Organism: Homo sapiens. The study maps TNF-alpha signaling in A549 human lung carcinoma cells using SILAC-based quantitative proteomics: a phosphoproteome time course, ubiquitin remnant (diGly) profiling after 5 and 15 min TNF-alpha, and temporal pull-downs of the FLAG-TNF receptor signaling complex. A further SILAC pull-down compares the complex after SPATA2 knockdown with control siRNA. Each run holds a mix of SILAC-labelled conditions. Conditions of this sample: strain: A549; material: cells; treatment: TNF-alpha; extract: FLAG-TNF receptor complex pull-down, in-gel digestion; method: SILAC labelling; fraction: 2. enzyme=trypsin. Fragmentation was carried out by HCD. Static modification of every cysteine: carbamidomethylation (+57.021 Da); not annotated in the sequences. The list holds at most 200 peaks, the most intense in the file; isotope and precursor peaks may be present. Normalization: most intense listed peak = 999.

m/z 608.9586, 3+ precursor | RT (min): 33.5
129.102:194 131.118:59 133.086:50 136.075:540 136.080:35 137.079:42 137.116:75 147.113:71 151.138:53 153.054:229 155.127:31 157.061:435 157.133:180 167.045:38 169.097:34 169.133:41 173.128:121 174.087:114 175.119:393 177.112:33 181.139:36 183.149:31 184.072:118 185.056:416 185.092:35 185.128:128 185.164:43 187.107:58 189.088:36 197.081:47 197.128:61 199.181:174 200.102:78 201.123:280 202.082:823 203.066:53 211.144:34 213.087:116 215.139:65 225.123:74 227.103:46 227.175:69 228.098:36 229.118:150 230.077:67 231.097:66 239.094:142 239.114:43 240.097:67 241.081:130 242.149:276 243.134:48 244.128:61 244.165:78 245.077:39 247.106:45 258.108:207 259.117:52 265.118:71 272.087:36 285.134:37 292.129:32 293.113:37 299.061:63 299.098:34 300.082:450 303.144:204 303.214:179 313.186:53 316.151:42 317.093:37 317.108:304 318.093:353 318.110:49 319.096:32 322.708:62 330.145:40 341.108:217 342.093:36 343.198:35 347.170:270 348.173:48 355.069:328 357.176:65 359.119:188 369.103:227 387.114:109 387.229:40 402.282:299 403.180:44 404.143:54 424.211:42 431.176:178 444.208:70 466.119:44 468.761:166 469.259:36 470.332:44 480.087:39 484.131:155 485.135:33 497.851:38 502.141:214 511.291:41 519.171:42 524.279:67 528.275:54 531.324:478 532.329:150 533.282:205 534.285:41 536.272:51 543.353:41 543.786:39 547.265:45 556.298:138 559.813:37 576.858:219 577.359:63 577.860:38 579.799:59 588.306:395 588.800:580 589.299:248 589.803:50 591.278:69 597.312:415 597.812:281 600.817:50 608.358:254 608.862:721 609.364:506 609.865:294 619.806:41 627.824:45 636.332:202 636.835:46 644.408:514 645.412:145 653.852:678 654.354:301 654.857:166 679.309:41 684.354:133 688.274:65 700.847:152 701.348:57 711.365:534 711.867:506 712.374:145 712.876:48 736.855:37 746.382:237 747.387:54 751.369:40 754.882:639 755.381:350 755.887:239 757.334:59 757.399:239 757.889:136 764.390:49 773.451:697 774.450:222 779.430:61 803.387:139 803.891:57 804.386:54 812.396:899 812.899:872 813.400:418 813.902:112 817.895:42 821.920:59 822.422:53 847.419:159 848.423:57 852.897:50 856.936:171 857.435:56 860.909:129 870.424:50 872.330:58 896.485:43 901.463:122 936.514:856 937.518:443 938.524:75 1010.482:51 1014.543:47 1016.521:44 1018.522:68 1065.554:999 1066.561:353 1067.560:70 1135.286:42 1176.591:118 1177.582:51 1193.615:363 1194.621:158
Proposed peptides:
1. SNDSDLQEYELEVKR (confidence 99%)
Modified residues: none; Molecular formula: C76H121N21O31; Explained intensity: 65%; Backbone bonds with an ion: 13 of 14; Order taken from the database: S1-N2
What each peak is:
- 136.08: imm(Y)
- 137.08: imm(Y) isotope
- 174.09: a2
- 175.12: y1
- 184.07: b2-H2O
- 185.06: b2-NH3
- 201.12: internal DL-CO
- 202.08: b2
- 203.07: internal DS
- 215.14: internal EL-CO
- 225.12: internal EL-H2O
- 229.12: internal DL
- 230.08: internal ND
- 240.10: internal QE-H2O
- 242.15: internal LQ
- 243.13: internal EL
- 258.11: internal QE
- 265.12: internal EY-CO
- 293.11: internal EY
- 299.10: b3-H2O
- 300.08: b3-NH3
- 303.21: y2
- 316.15: internal SDL
- 317.11: b3
- 318.09: internal DSD
- 318.11: b3 isotope
- 319.10: internal DSD isotope
- 322.71: y5++
- 357.18: internal DLQ
- 387.11: b4-NH3
- 387.23: y6++
- 402.28: y3
- 404.14: b4
- 431.18: internal DSDL
- 444.21: internal SDLQ
- 468.76: y7++
- 469.26: y7++ isotope
- 502.14: b5-NH3
- 519.17: b5
- 524.28: y8-H2O++
- 531.32: y4
- 532.33: y4 isotope
- 533.28: y8++
- 588.31: y9-H2O++
- 588.80: y9-NH3++
- 589.30: y9-NH3++ isotope
- 589.80: y9-NH3++ 2nd isotope
- 597.31: y9++
- 597.81: y9++ isotope
- 644.41: y5
- 645.41: y5 isotope
- 653.85: y10++
- 654.35: y10++ isotope
- 654.86: y10++ 2nd isotope
- 711.37: y11++
- 711.87: y11++ isotope
- 712.37: y11++ 2nd isotope
- 712.88: y11++ 3rd isotope
- 754.88: y12++
- 755.38: y12++ isotope
- 755.89: y12++ 2nd isotope
- 773.45: y6
- 774.45: y6 isotope
- 803.39: y13-H2O++
- 803.89: y13-H2O++ isotope
- 804.39: y13-H2O++ 2nd isotope
- 812.40: y13++
- 812.90: y13++ isotope
- 813.40: y13++ 2nd isotope
- 813.90: y13++ 3rd isotope
- 860.91: y14-NH3++
- 872.33: b8-NH3
- 936.51: y7
- 937.52: y7 isotope
- 938.52: y7 2nd isotope
- 1065.55: y8
- 1066.56: y8 isotope
- 1067.56: y8 2nd isotope
- 1176.59: y9-NH3
- 1193.62: y9
- 1194.62: y9 isotope